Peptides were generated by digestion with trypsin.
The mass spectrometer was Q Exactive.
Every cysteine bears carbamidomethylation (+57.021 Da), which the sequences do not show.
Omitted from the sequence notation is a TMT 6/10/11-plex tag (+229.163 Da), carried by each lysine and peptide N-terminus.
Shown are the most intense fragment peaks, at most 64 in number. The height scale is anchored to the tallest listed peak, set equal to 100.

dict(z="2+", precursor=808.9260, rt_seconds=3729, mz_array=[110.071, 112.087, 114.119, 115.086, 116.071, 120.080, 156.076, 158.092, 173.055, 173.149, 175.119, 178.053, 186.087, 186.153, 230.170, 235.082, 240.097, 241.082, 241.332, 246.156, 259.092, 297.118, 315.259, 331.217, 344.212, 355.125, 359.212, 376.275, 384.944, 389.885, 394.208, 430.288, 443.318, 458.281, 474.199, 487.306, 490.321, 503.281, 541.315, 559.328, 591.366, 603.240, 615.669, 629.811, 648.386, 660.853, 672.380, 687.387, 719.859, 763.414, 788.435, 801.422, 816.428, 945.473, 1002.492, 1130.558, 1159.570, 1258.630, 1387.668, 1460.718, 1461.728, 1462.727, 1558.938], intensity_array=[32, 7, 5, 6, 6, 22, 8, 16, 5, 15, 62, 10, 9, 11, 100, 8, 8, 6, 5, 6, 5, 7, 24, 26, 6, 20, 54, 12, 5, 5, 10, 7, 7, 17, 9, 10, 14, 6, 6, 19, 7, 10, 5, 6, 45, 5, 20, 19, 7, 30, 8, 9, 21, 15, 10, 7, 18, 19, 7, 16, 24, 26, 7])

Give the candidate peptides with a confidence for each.
Q[+0.9840]VTQEEGQQLAR - firm

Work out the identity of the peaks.
- 112.09: R-NH3 immonium
- 158.09: y1-NH3
- 175.12: y1
- 230.17: tag ion
- 246.16: y2
- 331.22: a1
- 359.21: b1
- 430.29: a2
- 458.28: b2
- 541.32: b3-H2O
- 559.33: b3
- 672.38: y6
- 687.39: b4
- 788.44: a5
- 801.42: y7
- 816.43: b5
- 945.47: b6
- 1002.49: b7
- 1130.56: b8
- 1159.57: y10